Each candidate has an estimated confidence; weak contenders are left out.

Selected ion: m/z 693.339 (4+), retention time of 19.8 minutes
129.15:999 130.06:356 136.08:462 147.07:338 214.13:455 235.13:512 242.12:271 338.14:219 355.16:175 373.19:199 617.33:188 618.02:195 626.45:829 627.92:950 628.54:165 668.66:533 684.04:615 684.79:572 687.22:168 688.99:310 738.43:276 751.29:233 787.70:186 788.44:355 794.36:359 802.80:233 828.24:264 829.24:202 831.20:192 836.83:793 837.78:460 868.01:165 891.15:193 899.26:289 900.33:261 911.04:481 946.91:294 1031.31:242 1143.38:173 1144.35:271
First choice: VYKEDDEASEESHPINWRPDLLK
ID confidence: confident
PTMs: none; Elemental formula: C122H184N32O42; Cleavages seen: 9 of 22; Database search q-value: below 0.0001; Protein: Pleiotropic regulator 1 (Tango4, Q9VYQ9); Protein positions: 456-478; Measured neutral mass: 2769.327 Da
Fragment ions: y1 147.07; y3 373.19; y10^2 626.45; y12^2 738.43; y13^2 802.80; y15^2 911.04; y16^2 946.91; y21^3 836.83; y22^3 891.15; y1-H2O 129.15; y2-H2O 242.12; y3-H2O 355.16; b5-H2O 617.33; a2 235.13; y19^3 or b13-H2O^2 751.29; parent-H2O^4 688.99; Imm-Y 136.08

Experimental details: Species in the dataset: Drosophila melanogaster and Homo sapiens. Experimental condition: strain: S2. For digestion, trypsin was used. Instrument of acquisition: Orbitrap Fusion. Low-resolution MS/MS; allow 0.5 m/z on fragment masses.